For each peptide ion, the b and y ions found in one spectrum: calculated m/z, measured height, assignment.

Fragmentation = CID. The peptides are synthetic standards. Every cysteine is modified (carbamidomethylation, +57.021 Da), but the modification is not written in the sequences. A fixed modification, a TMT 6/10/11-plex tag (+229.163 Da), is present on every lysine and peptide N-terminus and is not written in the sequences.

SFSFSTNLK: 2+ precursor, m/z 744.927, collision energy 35
317.202 / 390 "b1"
376.276 / 720 "y1"
464.271 / 450 "b2"
489.360 / 410 "y2"
551.303 / 630 "b3"
586.829 / 60 "y8²⁺"
603.403 / 410 "y3"
698.371 / 530 "b4"
704.450 / 540 "y4"
785.403 / 390 "b5"
791.482 / 1000 "y5"
886.451 / 220 "b6"
938.551 / 650 "y6"
1000.494 / 600 "b7"
1025.583 / 780 "y7"
1113.578 / 540 "b8"
1172.651 / 500 "y8"

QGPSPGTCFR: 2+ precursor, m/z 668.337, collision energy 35
322.187 / 40 "y2"
358.229 / 570 "b1"
415.250 / 290 "b2"
482.218 / 40 "y3"
512.303 / 30 "b3"
583.266 / 40 "y4"
599.335 / 680 "b4"
640.287 / 40 "y5"
696.388 / 10 "b5"
737.340 / 340 "y6"
753.409 / 90 "b6"
824.372 / 50 "y7"
854.457 / 150 "b7"
921.425 / 420 "y8"
978.446 / 1000 "y9"
1014.488 / 140 "b8"
1161.556 / 140 "b9"

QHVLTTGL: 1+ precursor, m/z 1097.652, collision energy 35
358.229 / 215 "b1"
495.288 / 557 "b2"
504.303 / 13 "y5"
594.356 / 1000 "b3"
707.440 / 684 "b4"
740.430 / 139 "y7"
808.488 / 291 "b5"
909.536 / 152 "b6"
966.557 / 114 "b7"

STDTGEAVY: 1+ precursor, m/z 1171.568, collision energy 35
418.250 / 20 "b2"
533.277 / 280 "b3"
634.325 / 60 "b4"
691.346 / 70 "b5"
820.389 / 460 "b6"
891.426 / 760 "b7"
990.494 / 1000 "b8"

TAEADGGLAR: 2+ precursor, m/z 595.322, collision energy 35
175.119 / 40 "y1"
331.218 / 50 "b1"
402.255 / 40 "b2"
416.262 / 20 "y4"
430.217 / 30 "y9²⁺"
473.283 / 1000 "y5"
531.298 / 130 "b3"
588.310 / 40 "y6"
602.335 / 20 "b4"
659.347 / 130 "y7"
717.362 / 860 "b5"
774.383 / 20 "b6"
788.390 / 40 "y8"
831.405 / 110 "b7"
859.427 / 100 "y9"
944.489 / 80 "b8"
1015.526 / 100 "b9"

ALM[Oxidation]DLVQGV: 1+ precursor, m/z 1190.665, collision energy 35
402.235 / 20 "y4"
414.291 / 30 "b2"
561.327 / 30 "b3"
676.354 / 180 "b4"
789.438 / 170 "b5"
888.506 / 370 "b6"
1016.565 / 1000 "b7"
1073.586 / 570 "b8"

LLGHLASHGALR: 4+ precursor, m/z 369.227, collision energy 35
175.119 / 63 "y1"
185.112 / 16 "y5³⁺"
208.634 / 16 "y4²⁺"
277.164 / 270 "y5²⁺"
288.203 / 143 "y2"
320.680 / 143 "y6²⁺"
321.182 / 492 "y9³⁺"
325.713 / 571 "b4²⁺"
340.190 / 127 "y10³⁺"
343.254 / 175 "b1"
353.548 / 571 "b8³⁺"
356.198 / 524 "y7²⁺"
359.240 / 159 "y3"
372.556 / 63 "b9³⁺"
382.255 / 127 "b5²⁺"
396.235 / 79 "b10³⁺"
412.741 / 1000 "y8²⁺"
416.262 / 873 "y4"
417.774 / 270 "b6²⁺"
456.338 / 79 "b2"
461.290 / 190 "b7²⁺"
481.270 / 79 "y9²⁺"
509.781 / 63 "y10²⁺"
513.360 / 619 "b3"
529.819 / 16 "b8²⁺"
553.320 / 32 "y5"
566.323 / 16 "y11²⁺"
593.848 / 16 "b10²⁺"
640.353 / 48 "y6"
650.419 / 95 "b4"
711.390 / 16 "y7"